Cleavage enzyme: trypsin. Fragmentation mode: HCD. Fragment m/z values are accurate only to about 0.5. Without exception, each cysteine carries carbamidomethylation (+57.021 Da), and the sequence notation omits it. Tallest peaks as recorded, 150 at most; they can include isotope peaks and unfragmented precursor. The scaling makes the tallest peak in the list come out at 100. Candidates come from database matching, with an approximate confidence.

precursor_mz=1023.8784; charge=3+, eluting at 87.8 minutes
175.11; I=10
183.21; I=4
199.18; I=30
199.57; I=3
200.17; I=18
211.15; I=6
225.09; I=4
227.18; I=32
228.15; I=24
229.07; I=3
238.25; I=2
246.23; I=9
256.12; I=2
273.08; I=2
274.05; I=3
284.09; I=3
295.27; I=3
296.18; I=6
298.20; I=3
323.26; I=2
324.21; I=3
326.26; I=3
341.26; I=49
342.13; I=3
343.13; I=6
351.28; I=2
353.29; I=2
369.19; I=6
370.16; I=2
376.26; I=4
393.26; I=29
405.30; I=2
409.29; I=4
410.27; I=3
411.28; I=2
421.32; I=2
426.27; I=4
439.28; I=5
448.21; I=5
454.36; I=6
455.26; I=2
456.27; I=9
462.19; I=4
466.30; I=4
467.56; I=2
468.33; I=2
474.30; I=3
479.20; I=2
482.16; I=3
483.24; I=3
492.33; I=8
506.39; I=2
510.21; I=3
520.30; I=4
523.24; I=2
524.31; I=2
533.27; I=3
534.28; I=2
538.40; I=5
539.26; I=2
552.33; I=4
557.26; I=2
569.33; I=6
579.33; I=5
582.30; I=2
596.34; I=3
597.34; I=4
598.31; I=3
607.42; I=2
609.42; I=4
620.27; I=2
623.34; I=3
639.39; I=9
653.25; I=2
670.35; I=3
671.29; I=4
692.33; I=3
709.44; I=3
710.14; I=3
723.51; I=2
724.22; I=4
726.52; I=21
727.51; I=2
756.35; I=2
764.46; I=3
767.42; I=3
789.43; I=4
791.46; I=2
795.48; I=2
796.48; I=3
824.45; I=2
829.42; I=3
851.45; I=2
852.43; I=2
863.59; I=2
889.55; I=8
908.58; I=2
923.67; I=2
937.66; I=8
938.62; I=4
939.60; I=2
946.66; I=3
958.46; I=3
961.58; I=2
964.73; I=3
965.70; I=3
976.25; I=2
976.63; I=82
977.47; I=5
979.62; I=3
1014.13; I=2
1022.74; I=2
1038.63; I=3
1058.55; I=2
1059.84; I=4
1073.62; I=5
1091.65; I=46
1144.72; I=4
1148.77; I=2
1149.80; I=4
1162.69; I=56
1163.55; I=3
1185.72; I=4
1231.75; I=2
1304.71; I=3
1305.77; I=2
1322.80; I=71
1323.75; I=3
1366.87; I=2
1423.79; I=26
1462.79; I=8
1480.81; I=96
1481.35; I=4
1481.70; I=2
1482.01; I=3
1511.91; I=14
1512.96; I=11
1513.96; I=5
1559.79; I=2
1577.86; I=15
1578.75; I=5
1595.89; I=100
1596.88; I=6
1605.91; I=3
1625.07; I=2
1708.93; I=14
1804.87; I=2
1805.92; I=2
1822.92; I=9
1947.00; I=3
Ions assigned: [(199.18, "a2"), (227.18, "b2"), (296.18, "b3-H2O"), (462.19, "y4"), (533.27, "y5"), (538.40, "b5"), (539.26, "b5 iso1"), (670.35, "y6"), (756.35, "y14²⁺"), (764.46, "b7"), (863.59, "b8"), (961.58, "y17²⁺"), (964.73, "b9"), (1038.63, "y10"), (1148.77, "b11"), (1185.72, "y11"), (1511.91, "y14"), (1512.96, "y14 iso1")]
Proposed sequence: LLSHSLLVTLACHLPNDFTPAVHASLDK
ID confidence: good, 90%
Also possible: none found
PTMs: only the fixed ones; Chemical formula: C138H221N37O40S; Calculated monoisotopic mass: 3068.6117 Da; Bonds covered: 12 of 27; Precursor neutral mass: 3068.613 Da; Order not shown by the fragments: S3-S5, L10-A11, C12-L14, P15-D17, T19-V22, S25-K28